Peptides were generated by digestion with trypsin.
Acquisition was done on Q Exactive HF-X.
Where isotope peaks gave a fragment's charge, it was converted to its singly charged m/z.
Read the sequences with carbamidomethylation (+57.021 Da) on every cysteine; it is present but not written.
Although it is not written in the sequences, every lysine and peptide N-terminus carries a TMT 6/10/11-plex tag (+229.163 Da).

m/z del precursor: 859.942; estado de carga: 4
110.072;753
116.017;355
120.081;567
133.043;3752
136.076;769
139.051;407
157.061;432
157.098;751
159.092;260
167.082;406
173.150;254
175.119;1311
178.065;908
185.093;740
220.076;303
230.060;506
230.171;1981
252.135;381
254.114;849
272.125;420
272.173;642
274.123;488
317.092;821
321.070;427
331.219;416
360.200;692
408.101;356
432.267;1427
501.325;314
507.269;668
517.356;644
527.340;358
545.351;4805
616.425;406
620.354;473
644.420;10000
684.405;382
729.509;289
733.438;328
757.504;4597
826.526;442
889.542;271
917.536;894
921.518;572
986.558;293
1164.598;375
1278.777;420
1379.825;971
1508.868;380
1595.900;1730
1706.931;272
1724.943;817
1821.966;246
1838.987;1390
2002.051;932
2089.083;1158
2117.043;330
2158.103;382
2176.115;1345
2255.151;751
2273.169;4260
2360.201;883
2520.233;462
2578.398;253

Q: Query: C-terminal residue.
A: Arginine (R)

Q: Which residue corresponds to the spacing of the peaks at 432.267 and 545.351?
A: Spacing 113.084 -> leucine or isoleucine (L/I), residue mass 113.084.

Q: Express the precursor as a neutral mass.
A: Result 3435.739 Da; calc: (m/z − 1.00728) × 4.

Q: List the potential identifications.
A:
  TTIVICCSPSSYNESETKSTLLFGQR - 0.99

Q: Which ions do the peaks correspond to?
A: y1 +R = 175.119, y3 +GQ = 360.200, y4 +F = 507.269, y5 +L = 620.354, y6 +L = 733.438, y8 +ST = 921.518, y9 +K = 1278.777, y10 +T = 1379.825, y11 +E = 1508.868, y12 +S = 1595.900, y13 +E = 1724.943, y14 +N = 1838.987, y15 +Y = 2002.051, y16 +S = 2089.083, y17 +S = 2176.115, y18 +P = 2273.169, y19 +S = 2360.201, y20 +C = 2520.233, b1 +T = 331.219, b2 +T = 432.267, b3 +I = 545.351, b4 +V = 644.420, b5 +I = 757.504, b6 +C = 917.536, b8 +CS = 1164.598, y13-H2O = 1706.931, y14-NH3 = 1821.966, y17-H2O = 2158.103, y18-H2O = 2255.151, b3-H2O = 527.340, a3 = 517.356, a4 = 616.425, a5 = 729.509, a6 = 889.542, internal-SP-CO = 157.098, internal-SP-H2O = 167.082, internal-SP = 185.093, internal-SPS-H2O = 254.114, internal-SPS = 272.125, internal-IC = 274.123, internal-CC = 321.070, internal-CCS = 408.101, imm F = 120.081, imm C(cam) = 133.043, imm Y = 136.076, whole tag = 230.171

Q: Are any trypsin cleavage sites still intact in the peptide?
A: Uncut after K18; total 1.

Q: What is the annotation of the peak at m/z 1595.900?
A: You are looking at y12 at m/z 1595.900, which corresponds to the last 12 residues (SETKSTLLFGQR), charge 1+.

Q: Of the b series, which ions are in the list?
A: b1, b2, b3, b4, b5, b6 and b8.

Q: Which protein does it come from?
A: Kinesin-1 heavy chain (KIF5B, P33176), residues 296 to 321.